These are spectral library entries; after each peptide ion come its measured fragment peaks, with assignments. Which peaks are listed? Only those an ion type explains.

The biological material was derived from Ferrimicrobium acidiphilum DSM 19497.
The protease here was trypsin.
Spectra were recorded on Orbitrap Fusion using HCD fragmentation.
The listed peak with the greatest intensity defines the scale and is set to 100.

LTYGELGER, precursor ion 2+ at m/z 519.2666
136.076, 23 "Y immonium" | 175.119, 5 "y1" | 187.144, 28 "a2" | 193.097, 1 "int. YG-CO" | 197.129, 4 "b2-H2O" | 215.139, 16 "b2" | 221.092, 3 "int. YG" | 237.124, 8 "int. TY-CO" |
247.108, 1 "int. TY-H2O" | 265.119, 2 "int. TY" | 322.140, 1 "int. TYG" | 344.158, 1 "y3-NH3" | 350.135, 4 "int. YGE" | 360.192, 3 "b3-H2O" | 361.184, 9 "y3" | 412.201, 5 "y7^2" |
457.240, 1 "y4-NH3" | 463.223, 1 "int. YGEL" | 474.268, 15 "y4" | 510.262, 2 "parent-H2O^2" | 603.311, 10 "y5" | 642.321, 1 "y6-H2O" | 643.309, 1 "y6-NH3" | 660.332, 52 "y6" |
805.386, 1 "y7-H2O" | 806.373, 2 "y7-NH3" | 823.395, 100 "y7" | 906.433, 2 "y8-H2O" | 924.441, 31 "y8"
Confidence: confident, 99%

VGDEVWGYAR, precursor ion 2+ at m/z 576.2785
129.102, 2 "a2" | 157.097, 6 "b2" | 159.091, 2 "W immonium" | 173.055, 3 "int. GD" | 175.119, 4 "y1" | 201.123, 1 "int. EV-CO" | 217.082, 1 "int. DE-CO" | 229.119, 3 "int. EV" |
245.077, 9 "int. DE" | 246.156, 4 "y2" | 272.124, 13 "b3" | 302.098, 10 "int. GDE" | 344.146, 4 "int. DEV" | 373.172, 7 "a4" | 383.156, 5 "b4-H2O" | 401.167, 21 "b4" |
409.219, 4 "y3" | 449.215, 1 "y4-NH3" | 466.241, 38 "y4" | 472.241, 7 "a5" | 482.224, 2 "b5-H2O" | 500.235, 5 "b5" | 567.267, 1 "parent-H2O^2" | 635.295, 3 "y5-NH3" |
652.321, 100 "y5" | 658.319, 1 "a6" | 686.314, 2 "b6" | 751.389, 33 "y6" | 862.420, 3 "y7-H2O" | 880.432, 18 "y7" | 995.459, 20 "y8" | 1034.473, 2 "y9-H2O" |
1052.480, 50 "y9"
Confidence: confident, 99%

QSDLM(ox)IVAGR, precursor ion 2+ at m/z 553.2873
232.141, 4 "y2" | 261.126, 9 "int. LM(ox)" | 303.178, 22 "y3" | 402.248, 21 "y4" | 427.183, 19 "b4-NH3" | 515.333, 26 "y5" | 544.284, 100 "parent-H2O^2" | 574.220, 17 "b5-NH3" |
598.371, 8 "y6-CH4SO" | 662.367, 23 "y6" | 687.301, 5 "b6-NH3" | 775.443, 6 "y7" | 826.486, 5 "y8-CH4SO" | 890.470, 10 "y8" | 977.505, 6 "y9"
Confidence: confident, 99%

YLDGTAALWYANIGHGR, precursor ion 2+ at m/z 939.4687
232.140, 8 "y2" | 249.159, 10 "a2" | 277.154, 4 "b2" | 369.199, 6 "y3" | 392.181, 5 "b3" | 426.220, 21 "y4" | 532.240, 4 "b5-H2O" | 539.305, 6 "y5" |
550.252, 4 "b5" | 603.278, 6 "b6-H2O" | 621.288, 4 "b6" | 653.348, 16 "y6" | 664.331, 3 "a7" | 674.315, 10 "b7-H2O" | 692.325, 18 "b7" | 715.365, 5 "y13^2" |
724.385, 30 "y7" | 743.882, 11 "y14^2" | 787.401, 10 "b8-H2O" | 801.397, 11 "y15^2" | 805.409, 11 "b8" | 857.943, 3 "y16^2" | 858.439, 4 "y16^2 M+1" | 887.448, 62 "y8" |
930.465, 13 "parent-H2O^2" | 930.963, 21 "parent-NH3^2" | 973.479, 6 "b9-H2O" | 991.490, 8 "b9" | 1073.528, 100 "y9" | 1154.545, 3 "b10" | 1186.610, 53 "y10" | 1257.647, 41 "y11" |
1328.682, 29 "y12" | 1429.723, 5 "y13" | 1452.719, 4 "b13" | 1486.737, 5 "y14" | 1601.776, 16 "y15" | 1646.785, 4 "b15"
Confidence: confident, 99%

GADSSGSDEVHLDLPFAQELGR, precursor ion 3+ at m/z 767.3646
203.065, 7 "int. DS" | 244.093, 22 "b3" | 313.115, 6 "b4-H2O" | 331.125, 12 "b4" | 345.222, 6 "y3" | 418.155, 7 "b5" | 459.246, 30 "y8^2" | 474.272, 5 "y4" |
602.326, 11 "y5" | 673.362, 16 "y6" | 698.370, 13 "y12^2" | 698.876, 14 "y12^2 M+1" | 747.911, 6 "y13^2" | 748.407, 8 "y13^2 M+1" | 761.355, 7 "parent-H2O^3" | 761.696, 12 "parent-H2O^3 M+1" |
812.429, 10 "y14^2" | 820.431, 9 "y7" | 869.941, 14 "y15^2" | 913.456, 21 "y16^2" | 917.484, 67 "y8" | 941.969, 90 "y17^2" | 976.483, 7 "y18-H2O^2" | 976.981, 11 "y18-H2O^2 M+1" |
985.485, 75 "y18^2" | 985.986, 100 "y18^2 M+1" | 1019.997, 8 "y19-H2O^2" | 1029.001, 47 "y19^2" | 1029.503, 76 "y19^2 M+1" | 1077.515, 6 "y20-H2O^2" | 1078.009, 13 "y20-NH3^2" | 1086.512, 34 "y20^2" |
1087.016, 68 "y20^2 M+1" | 1145.593, 28 "y10" | 1258.678, 20 "y11" | 1270.511, 6 "b13" | 1383.600, 14 "b14" | 1395.736, 15 "y12"
Confidence: confident, 99%

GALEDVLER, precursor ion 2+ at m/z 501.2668
101.070, 7 "a2" | 129.065, 6 "b2" | 157.133, 3 "int. AL-CO" | 175.118, 10 "y1" | 185.128, 2 "int. AL" | 215.138, 12 "int. LE-CO" | 242.150, 18 "b3" | 243.133, 19 "int. LE" |
287.136, 1 "y2-NH3" | 304.161, 8 "y2" | 343.198, 2 "a4" | 358.160, 6 "int. LED" | 371.193, 3 "b4" | 400.219, 1 "y3-NH3" | 417.245, 21 "y3" | 428.233, 4 "y7-H2O^2" |
437.238, 10 "y7^2" | 457.231, 2 "int. LEDV" | 486.219, 2 "b5" | 492.262, 5 "parent-H2O^2" | 516.314, 24 "y4" | 585.288, 1 "b6" | 614.318, 2 "y5-NH3" | 631.342, 85 "y5" |
742.374, 11 "y6-H2O" | 760.385, 100 "y6" | 873.469, 28 "y7"
Confidence: confident, 99%